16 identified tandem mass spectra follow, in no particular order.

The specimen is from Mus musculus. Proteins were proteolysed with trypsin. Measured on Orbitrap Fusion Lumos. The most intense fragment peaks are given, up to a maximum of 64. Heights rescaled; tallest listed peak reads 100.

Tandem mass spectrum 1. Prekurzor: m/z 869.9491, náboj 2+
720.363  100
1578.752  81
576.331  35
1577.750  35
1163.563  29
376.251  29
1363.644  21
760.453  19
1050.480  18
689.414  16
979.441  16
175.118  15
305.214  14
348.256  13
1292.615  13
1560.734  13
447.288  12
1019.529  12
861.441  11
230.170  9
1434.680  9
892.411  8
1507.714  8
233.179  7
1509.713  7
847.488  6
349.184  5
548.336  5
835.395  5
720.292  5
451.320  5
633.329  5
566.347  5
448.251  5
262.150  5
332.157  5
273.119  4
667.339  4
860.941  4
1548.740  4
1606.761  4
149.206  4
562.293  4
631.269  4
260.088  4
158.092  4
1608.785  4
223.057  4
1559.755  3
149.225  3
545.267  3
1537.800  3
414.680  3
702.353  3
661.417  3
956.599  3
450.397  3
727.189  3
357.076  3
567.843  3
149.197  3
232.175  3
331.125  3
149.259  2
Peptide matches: {"[+304.2071]-AAELASGDSANVSSR": "confident, 99%"}
Mods: a TMTpro tag on the N-terminus | Intensity explained: 65% | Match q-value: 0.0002
Explained peaks:
y7: 720.363
b3: 576.331
y12: 1163.563
b1: 376.251
y14: 1363.644
b5: 760.453
y11: 1050.480
b4: 689.414
y10: 979.441
y1: 175.118
cleaved tag: 305.214
a1: 348.256
y13: 1292.615
b2: 447.288
b8: 1019.529
precursor-NH3++: 861.441
y9: 892.411
b6: 847.488
y3: 349.184
a3: 548.336
y8: 835.395
y6: 633.329
y4: 448.251
y2: 262.150
y3-NH3: 332.157
internal-SAN: 273.119
precursor-H2O++: 860.941
y5: 562.293
internal-SGD: 260.088
y1-NH3: 158.092
y5-NH3: 545.267
y7-H2O: 702.353
a4: 661.417
internal-ASGD: 331.125

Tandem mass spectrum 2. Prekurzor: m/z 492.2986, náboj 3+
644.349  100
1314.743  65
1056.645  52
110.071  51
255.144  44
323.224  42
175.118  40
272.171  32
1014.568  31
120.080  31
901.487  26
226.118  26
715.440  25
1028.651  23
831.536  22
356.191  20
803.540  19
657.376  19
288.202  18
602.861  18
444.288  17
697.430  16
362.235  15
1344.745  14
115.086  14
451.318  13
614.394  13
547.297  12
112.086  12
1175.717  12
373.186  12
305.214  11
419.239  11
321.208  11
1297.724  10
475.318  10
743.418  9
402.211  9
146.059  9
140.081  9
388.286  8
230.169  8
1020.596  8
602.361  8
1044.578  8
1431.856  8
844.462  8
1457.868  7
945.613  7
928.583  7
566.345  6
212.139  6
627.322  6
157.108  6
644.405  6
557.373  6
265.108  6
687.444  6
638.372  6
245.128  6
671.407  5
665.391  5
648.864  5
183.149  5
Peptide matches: {"[+304.2071]-RLGTVPQFPR": "confident, 99%"}
Mods: a TMTpro tag on the N-terminus | Intensity explained: 55% | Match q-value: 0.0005
Explained peaks:
y5: 644.349
b7: 1056.645
y2-NH3: 255.144
y1: 175.118
y2: 272.171
y9: 1014.568
imm F: 120.080
y8: 901.487
internal-PQ: 226.118
b4-NH3: 715.440
a7: 1028.651
b5: 831.536
a5: 803.540
b3-NH3: 614.394
y4: 547.297
imm R-NH3: 112.086
internal-PQF: 373.186
cleaved tag: 305.214
y3: 419.239
y6: 743.418
y3-NH3: 402.211
b8++: 602.361
y7: 844.462
b6: 928.583
y5-NH3: 627.322
y1-H2O: 157.108
b2-NH3: 557.373
internal-FP: 245.128

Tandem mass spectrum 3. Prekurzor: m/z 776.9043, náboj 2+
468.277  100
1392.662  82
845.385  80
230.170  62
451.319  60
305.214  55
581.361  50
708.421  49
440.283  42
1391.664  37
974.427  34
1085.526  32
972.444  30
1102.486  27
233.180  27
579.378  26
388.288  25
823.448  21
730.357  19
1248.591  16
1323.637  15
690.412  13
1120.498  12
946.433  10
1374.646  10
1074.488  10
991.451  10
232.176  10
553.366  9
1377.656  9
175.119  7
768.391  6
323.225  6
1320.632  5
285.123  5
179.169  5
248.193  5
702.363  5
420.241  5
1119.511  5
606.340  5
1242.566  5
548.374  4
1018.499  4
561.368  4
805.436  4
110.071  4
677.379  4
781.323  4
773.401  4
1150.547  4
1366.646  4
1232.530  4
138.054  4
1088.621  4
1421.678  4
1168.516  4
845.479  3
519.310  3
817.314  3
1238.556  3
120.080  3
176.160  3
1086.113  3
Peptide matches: {"[+304.2071]-YLC[+45.9877]DEQK[+304.2071]": "probable, 90%"}
Explained peaks:
b1: 468.277
b4: 845.385
y1: 451.319
cleaved tag: 305.214
b2: 581.361
y3: 708.421
a1: 440.283
b5: 974.427
y6: 1085.526
y5: 972.444
b6: 1102.486
y2: 579.378
y4: 823.448
b3: 730.357
y3-H2O: 690.412
a5: 946.433
a6: 1074.488
a2: 553.366
precursor-NH3++: 768.391
a3: 702.363
y2-H2O: 561.368
y4-H2O: 805.436

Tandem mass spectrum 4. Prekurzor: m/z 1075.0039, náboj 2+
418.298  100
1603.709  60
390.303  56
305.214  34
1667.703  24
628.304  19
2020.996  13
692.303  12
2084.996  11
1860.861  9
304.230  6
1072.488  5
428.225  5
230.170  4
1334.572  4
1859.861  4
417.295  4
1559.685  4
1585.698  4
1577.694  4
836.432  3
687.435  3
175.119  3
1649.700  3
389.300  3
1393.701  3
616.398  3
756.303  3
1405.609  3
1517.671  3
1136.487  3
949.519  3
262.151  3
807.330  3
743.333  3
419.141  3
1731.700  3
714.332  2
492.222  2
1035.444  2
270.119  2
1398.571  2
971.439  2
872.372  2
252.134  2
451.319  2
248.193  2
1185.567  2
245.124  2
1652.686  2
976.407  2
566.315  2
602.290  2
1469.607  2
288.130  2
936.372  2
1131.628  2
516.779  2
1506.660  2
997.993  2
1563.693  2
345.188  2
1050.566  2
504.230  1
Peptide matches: {"[+304.2071]-IPTAC[+45.9877]ITVEDAEM[+15.9949]M[+15.9949]SR": "probable, 90%"}
Explained peaks:
b1: 418.298
a1: 390.303
cleaved tag: 305.214
y15-CH4SO: 1667.703
y6-CH4SO: 692.303
b5: 836.432
b4: 687.435
y1: 175.119
b10: 1393.701
b3: 616.398
y6: 756.303
y10-CH4SO: 1136.487
b6: 949.519
y2: 262.151
y7-CH4SO: 807.330
internal-PTAC[+45.9877]: 419.141
y15: 1731.700
y4-CH4SO: 492.222
y9-CH4SO: 1035.444
y12-CH4SO: 1398.571
y2-NH3: 245.124
y13-CH4SO: 1469.607
y8-CH4SO: 936.372
b8-H2O: 1131.628
y3-CH4SO: 345.188
b7: 1050.566

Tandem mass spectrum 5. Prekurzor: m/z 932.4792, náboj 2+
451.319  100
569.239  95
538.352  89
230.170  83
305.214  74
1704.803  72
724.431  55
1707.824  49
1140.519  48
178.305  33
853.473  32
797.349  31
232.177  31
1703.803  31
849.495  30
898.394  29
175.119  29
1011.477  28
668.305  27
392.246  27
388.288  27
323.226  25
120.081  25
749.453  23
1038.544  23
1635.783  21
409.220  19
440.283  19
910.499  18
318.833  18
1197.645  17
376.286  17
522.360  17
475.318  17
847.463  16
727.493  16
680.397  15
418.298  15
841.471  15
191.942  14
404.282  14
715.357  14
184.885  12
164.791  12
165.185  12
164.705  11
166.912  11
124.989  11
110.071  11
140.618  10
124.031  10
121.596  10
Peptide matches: {"[+304.2071]-C[+45.9877]DVETLEWSK[+304.2071]": "probable, 90%"}
Explained peaks:
y1: 451.319
b2: 569.239
y2: 538.352
cleaved tag: 305.214
y3: 724.431
b7: 1140.519
y4: 853.473
b4: 797.349
b5: 898.394
b6: 1011.477
b3: 668.305

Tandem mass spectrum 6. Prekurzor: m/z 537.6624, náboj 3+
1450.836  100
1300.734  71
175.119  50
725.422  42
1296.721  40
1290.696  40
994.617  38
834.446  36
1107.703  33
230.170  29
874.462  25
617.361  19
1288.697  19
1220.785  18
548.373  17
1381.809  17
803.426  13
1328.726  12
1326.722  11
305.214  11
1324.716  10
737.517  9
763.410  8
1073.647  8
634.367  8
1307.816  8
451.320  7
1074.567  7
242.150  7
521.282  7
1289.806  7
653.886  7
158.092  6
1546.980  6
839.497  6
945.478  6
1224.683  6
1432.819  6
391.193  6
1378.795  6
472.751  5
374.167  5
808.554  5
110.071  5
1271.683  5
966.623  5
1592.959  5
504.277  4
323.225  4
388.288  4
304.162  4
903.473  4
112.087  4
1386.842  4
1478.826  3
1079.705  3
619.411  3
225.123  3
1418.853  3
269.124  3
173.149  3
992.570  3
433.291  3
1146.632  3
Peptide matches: {"[+304.2071]-K[+304.2071]AGEILSER": "confident, 99%"}
Mods: a TMTpro tag on the N-terminus and a TMTpro tag on K1 | Intensity explained: 32% | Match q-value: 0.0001
Explained peaks:
y1: 175.119
b4: 994.617
b5: 1107.703
y8: 874.462
y5: 617.361
b6: 1220.785
y7: 803.426
cleaved tag: 305.214
b1: 737.517
b7: 1307.816
b7-H2O: 1289.806
y1-NH3: 158.092
y3: 391.193
y3-NH3: 374.167
b2: 808.554
a4: 966.623
y4: 504.277
y2: 304.162
imm R-NH3: 112.087
a5: 1079.705
b8-H2O: 1418.853
b3++: 433.291

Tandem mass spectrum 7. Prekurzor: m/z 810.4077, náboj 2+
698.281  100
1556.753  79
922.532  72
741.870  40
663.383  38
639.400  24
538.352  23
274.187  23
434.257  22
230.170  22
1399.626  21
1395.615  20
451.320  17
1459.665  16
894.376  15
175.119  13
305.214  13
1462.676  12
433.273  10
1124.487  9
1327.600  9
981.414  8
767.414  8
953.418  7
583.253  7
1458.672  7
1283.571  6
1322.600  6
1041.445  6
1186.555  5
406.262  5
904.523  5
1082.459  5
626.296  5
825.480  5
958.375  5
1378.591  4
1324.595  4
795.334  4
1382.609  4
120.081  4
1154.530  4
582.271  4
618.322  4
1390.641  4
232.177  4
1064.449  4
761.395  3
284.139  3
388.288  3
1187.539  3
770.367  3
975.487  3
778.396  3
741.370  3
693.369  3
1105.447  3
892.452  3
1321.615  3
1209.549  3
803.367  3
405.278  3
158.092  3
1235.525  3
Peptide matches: {"[+304.2071]-EC[+45.9877]DPWTSK[+304.2071]": "probable, 90%"}
Explained peaks:
b3: 698.281
y5: 922.532
y3: 639.400
y2: 538.352
b1: 434.257
y1: 451.320
cleaved tag: 305.214
b5: 981.414
a5: 953.418
b2: 583.253
y7: 1186.555
a1: 406.262
y5-H2O: 904.523
b6: 1082.459
y4: 825.480
b4: 795.334
b6-H2O: 1064.449

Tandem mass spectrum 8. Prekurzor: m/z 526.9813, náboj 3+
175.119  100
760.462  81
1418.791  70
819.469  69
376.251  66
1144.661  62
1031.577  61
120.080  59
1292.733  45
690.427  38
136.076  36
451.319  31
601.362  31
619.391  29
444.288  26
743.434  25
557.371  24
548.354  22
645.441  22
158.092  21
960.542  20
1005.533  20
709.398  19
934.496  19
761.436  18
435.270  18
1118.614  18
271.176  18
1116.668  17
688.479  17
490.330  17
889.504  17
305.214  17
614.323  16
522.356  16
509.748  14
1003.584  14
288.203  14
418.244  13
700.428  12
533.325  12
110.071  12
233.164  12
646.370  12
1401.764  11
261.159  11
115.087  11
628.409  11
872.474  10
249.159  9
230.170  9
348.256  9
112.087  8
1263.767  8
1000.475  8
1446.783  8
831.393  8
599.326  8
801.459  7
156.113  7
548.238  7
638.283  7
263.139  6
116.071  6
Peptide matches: {"[+304.2071]-RLADEAALFLR": "confident, 99%"}
Mods: a TMTpro tag on the N-terminus | Intensity explained: 60% | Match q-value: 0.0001
Explained peaks:
y1: 175.119
b4: 760.462
y7: 819.469
b8: 1144.661
b7: 1031.577
imm F: 120.080
y6: 690.427
y5: 619.391
b4-NH3: 743.434
b2-NH3: 557.371
y4: 548.354
b3: 645.441
y1-NH3: 158.092
b6: 960.542
y9: 1005.533
y8: 934.496
y3: 435.270
y10: 1118.614
y2-NH3: 271.176
a8: 1116.668
b5: 889.504
cleaved tag: 305.214
a7: 1003.584
y2: 288.203
y3-NH3: 418.244
internal-LF-CO: 233.164
b9++: 646.370
internal-LF: 261.159
b3-NH3: 628.409
b5-NH3: 872.474
imm R-NH3: 112.087
y7-H2O: 801.459

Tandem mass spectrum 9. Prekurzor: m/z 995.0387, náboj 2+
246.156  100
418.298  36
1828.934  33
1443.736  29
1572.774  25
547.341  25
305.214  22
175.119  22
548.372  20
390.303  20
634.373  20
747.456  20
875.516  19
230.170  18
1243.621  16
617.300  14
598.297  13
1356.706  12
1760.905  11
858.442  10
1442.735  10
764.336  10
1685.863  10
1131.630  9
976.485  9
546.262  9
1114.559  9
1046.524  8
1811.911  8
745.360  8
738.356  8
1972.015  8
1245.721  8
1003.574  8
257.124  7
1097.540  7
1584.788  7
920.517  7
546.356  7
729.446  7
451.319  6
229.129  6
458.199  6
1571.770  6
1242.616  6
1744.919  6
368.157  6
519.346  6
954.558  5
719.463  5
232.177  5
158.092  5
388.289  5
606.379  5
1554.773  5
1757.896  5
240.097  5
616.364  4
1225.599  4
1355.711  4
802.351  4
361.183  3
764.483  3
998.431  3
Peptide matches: {"[+304.2071]-LESLQQQLQAANDAR": "confident, 99%"}
Mods: a TMTpro tag on the N-terminus | Intensity explained: 58% | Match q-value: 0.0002
Explained peaks:
y2: 246.156
b1: 418.298
b2: 547.341
cleaved tag: 305.214
y1: 175.119
a1: 390.303
b3: 634.373
b4: 747.456
b5: 875.516
y6: 617.300
y8: 858.442
y13: 1442.735
b7: 1131.630
y5: 546.262
y10: 1114.559
y7: 745.360
b6: 1003.574
internal-QQ: 257.124
y10-NH3: 1097.540
b4-H2O: 729.446
y2-NH3: 229.129
y4-NH3: 458.199
y14: 1571.770
y11: 1242.616
a2: 519.346
a4: 719.463
y1-NH3: 158.092
a3: 606.379
b3-H2O: 616.364
y11-NH3: 1225.599
y12: 1355.711
y3: 361.183

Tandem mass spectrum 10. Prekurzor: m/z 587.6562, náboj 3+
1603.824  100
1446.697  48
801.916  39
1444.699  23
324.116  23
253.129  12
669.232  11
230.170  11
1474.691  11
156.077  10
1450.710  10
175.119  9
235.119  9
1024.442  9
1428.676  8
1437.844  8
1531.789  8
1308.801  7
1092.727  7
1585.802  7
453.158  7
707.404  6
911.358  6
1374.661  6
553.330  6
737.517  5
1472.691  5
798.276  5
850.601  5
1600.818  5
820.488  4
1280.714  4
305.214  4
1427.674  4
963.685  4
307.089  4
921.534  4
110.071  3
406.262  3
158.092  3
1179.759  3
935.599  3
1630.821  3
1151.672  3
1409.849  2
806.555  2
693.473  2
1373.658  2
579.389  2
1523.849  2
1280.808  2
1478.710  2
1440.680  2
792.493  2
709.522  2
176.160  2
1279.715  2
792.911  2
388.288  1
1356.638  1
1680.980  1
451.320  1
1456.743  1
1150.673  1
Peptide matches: {"[+304.2071]-K[+304.2071]LLESEEC[+45.9877]R": "probable, 90%"}
Explained peaks:
y2: 324.116
y5: 669.232
y1: 175.119
y8: 1024.442
b7: 1437.844
b6: 1308.801
b4: 1092.727
y3: 453.158
y7: 911.358
b1: 737.517
y6: 798.276
b2: 850.601
cleaved tag: 305.214
b3: 963.685
y2-NH3: 307.089
y1-NH3: 158.092
b5: 1179.759
a7: 1409.849
a6: 1280.808
a1: 709.522

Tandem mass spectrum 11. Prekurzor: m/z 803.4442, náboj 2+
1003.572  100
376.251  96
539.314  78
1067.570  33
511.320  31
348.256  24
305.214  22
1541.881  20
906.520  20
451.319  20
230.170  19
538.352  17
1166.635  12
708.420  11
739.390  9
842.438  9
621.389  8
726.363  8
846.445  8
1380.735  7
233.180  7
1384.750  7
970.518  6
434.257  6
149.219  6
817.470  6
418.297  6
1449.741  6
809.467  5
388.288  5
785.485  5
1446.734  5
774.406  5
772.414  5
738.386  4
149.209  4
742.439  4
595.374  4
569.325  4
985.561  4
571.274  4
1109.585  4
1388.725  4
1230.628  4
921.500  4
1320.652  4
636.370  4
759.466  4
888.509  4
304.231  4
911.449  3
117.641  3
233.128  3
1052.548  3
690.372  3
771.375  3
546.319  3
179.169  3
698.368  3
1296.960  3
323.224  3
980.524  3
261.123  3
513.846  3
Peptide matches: {"[+304.2071]-AYPPTSM[+15.9949]SK[+304.2071]": "confident, 99%"}
Mods: a TMTpro tag on the N-terminus, oxidation on M7 and a TMTpro tag on K9 | Intensity explained: 69% | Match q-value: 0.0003
Explained peaks:
y7-CH4SO: 1003.572
b1: 376.251
b2: 539.314
y7: 1067.570
a2: 511.320
a1: 348.256
cleaved tag: 305.214
y6-CH4SO: 906.520
y1: 451.319
y2: 538.352
y8-CH4SO: 1166.635
y4-CH4SO: 708.420
y3-CH4SO: 621.389
y6: 970.518
y5-CH4SO: 809.467
y4: 772.414
y8: 1230.628
b6: 921.500
b3: 636.370
internal-YP-CO: 233.128
internal-YP: 261.123

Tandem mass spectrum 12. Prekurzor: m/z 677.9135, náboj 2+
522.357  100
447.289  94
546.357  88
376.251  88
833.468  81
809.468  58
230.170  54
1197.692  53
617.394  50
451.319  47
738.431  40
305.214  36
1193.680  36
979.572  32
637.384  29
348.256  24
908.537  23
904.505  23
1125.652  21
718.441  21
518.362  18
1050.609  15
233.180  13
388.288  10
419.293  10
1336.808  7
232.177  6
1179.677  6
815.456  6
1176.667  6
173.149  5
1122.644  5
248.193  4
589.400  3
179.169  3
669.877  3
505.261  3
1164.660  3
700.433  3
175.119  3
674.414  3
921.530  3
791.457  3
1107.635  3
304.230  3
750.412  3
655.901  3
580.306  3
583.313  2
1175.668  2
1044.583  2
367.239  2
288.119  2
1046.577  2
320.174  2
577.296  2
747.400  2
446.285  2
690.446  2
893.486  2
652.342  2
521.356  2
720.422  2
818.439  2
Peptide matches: {"[+304.2071]-AAVATDAK[+304.2071]": "confident, 99%"}
Mods: a TMTpro tag on the N-terminus and a TMTpro tag on K8 | Intensity explained: 74% | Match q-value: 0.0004
Explained peaks:
y2: 522.357
b2: 447.289
b3: 546.357
b1: 376.251
b6: 833.468
y5: 809.468
b4: 617.394
y1: 451.319
y4: 738.431
cleaved tag: 305.214
y7: 979.572
y3: 637.384
a1: 348.256
y6: 908.537
b7: 904.505
b5: 718.441
a3: 518.362
a2: 419.293
b6-H2O: 815.456
a4: 589.400
b5-H2O: 700.433
y5-H2O: 791.457
internal-ATD: 288.119
a5: 690.446
y4-H2O: 720.422

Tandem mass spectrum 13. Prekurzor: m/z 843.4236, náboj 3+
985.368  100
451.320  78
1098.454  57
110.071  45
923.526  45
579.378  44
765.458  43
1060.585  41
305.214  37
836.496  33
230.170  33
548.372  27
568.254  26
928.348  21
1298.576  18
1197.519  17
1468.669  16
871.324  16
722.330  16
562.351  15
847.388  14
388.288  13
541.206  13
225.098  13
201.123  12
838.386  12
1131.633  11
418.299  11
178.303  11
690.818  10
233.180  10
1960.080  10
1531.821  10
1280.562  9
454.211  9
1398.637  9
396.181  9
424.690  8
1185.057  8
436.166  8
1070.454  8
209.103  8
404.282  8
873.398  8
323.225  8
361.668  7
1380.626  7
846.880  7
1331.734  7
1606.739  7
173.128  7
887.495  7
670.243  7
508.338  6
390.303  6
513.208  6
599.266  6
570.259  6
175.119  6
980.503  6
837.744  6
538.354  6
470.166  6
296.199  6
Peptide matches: {"[+304.2071]-C[+45.9877]GGPGC[+45.9877]GGLVTVAHSAWQK[+304.2071]": "probable, 90%"}
Explained peaks:
b8: 985.368
y1: 451.320
b9: 1098.454
imm H: 110.071
y5: 923.526
y2: 579.378
y3: 765.458
y6: 1060.585
cleaved tag: 305.214
y4: 836.496
b3: 568.254
b7: 928.348
b11: 1298.576
b10: 1197.519
b13: 1468.669
b6: 871.324
b5: 722.330
y2-NH3: 562.351
internal-HS: 225.098
internal-VT: 201.123
b11-H2O: 1280.562
b1: 454.211
a9: 1070.454
internal-AH: 209.103
b16-H2O++: 873.398
b15++: 846.880
y9: 1331.734
internal-VT-CO: 173.128
precursor-NH3+++: 837.744

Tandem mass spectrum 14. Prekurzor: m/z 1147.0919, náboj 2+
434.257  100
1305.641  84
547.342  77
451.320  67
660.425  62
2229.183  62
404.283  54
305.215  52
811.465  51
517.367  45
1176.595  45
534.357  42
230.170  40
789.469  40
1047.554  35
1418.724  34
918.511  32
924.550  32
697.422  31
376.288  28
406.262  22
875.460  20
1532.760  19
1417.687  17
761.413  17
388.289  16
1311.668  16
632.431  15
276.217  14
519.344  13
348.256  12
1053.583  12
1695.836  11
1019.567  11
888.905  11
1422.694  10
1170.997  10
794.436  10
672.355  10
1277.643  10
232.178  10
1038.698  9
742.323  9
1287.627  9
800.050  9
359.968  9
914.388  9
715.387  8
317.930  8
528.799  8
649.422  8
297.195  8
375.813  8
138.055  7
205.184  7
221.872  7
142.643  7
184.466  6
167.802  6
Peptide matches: {"[+304.2071]-EIIEEEEEINYM[+15.9949]K[+304.2071]": "confident, 99%"}
Mods: a TMTpro tag on the N-terminus, oxidation on M12 and a TMTpro tag on K13 | Intensity explained: 65% | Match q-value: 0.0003
Explained peaks:
b1: 434.257
b8: 1305.641
b2: 547.342
y1: 451.320
b3: 660.425
cleaved tag: 305.215
y4-CH4SO: 811.465
b7: 1176.595
y2-CH4SO: 534.357
b4: 789.469
b6: 1047.554
b9: 1418.724
b5: 918.511
y5-CH4SO: 924.550
y3-CH4SO: 697.422
a1: 406.262
y4: 875.460
b10: 1532.760
y3: 761.413
y8-CH4SO: 1311.668
a3: 632.431
a2: 519.344
b11: 1695.836
a8: 1277.643
b8-H2O: 1287.627

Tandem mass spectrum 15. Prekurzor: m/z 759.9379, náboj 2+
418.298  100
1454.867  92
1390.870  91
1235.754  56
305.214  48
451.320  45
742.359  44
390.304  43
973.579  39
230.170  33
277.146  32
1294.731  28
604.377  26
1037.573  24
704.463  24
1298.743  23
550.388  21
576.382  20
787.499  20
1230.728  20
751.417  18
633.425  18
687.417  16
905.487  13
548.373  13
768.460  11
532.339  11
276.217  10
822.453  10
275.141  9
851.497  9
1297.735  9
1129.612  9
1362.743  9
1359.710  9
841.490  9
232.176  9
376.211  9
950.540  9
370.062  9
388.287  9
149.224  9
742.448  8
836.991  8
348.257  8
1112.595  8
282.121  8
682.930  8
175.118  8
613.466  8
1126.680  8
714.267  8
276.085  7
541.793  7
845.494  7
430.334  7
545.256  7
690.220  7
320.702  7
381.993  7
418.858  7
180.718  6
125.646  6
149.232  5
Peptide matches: {"[+304.2071]-IWM[+15.9949]AM[+15.9949]VK[+304.2071]": "confident, 99%"}
Mods: a TMTpro tag on the N-terminus, oxidation on M3, oxidation on M5 and a TMTpro tag on K7 | Intensity explained: 36% | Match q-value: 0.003
Explained peaks:
b1: 418.298
cleaved tag: 305.214
y1: 451.320
a1: 390.304
b2: 604.377
y6-CH4SO: 1037.573
y4-CH4SO: 704.463
y2: 550.388
a2: 576.382
b3: 751.417
y3-CH4SO: 633.425
b3-CH4SO: 687.417
b5-CH4SO: 905.487
y4: 768.460
b4: 822.453
y5-CH4SO: 851.497

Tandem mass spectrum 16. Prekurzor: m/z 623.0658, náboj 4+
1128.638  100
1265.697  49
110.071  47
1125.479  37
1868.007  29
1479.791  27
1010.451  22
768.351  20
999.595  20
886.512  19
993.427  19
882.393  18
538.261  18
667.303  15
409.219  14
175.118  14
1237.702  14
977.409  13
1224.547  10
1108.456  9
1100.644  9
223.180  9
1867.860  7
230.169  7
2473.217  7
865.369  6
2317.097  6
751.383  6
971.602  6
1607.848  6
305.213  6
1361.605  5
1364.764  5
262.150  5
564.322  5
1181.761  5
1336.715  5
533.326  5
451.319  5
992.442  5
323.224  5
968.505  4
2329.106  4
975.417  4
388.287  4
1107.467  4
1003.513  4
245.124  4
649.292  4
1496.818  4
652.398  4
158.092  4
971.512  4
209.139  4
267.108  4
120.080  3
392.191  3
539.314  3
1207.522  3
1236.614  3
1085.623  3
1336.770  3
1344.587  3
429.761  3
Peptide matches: {"[+304.2071]-C[+45.9877]K[+304.2071]IEHVDQNTEEFSR": "probable, 90%"}
Explained peaks:
b4: 1128.638
b5: 1265.697
imm H: 110.071
y9: 1125.479
b7: 1479.791
y8: 1010.451
y6: 768.351
b3: 999.595
b2: 886.512
y8-NH3: 993.427
y7: 882.393
y4: 538.261
y5: 667.303
y3: 409.219
y1: 175.118
a5: 1237.702
y10: 1224.547
y9-NH3: 1108.456
a4: 1100.644
y7-NH3: 865.369
a3: 971.602
b8: 1607.848
cleaved tag: 305.213
y11: 1361.605
b6: 1364.764
y2: 262.150
y8-H2O: 992.442
y9-H2O: 1107.467
y2-NH3: 245.124
y5-H2O: 649.292
y1-NH3: 158.092
internal-EH: 267.108
imm F: 120.080
y3-NH3: 392.191
y10-NH3: 1207.522
a6: 1336.770
y11-NH3: 1344.587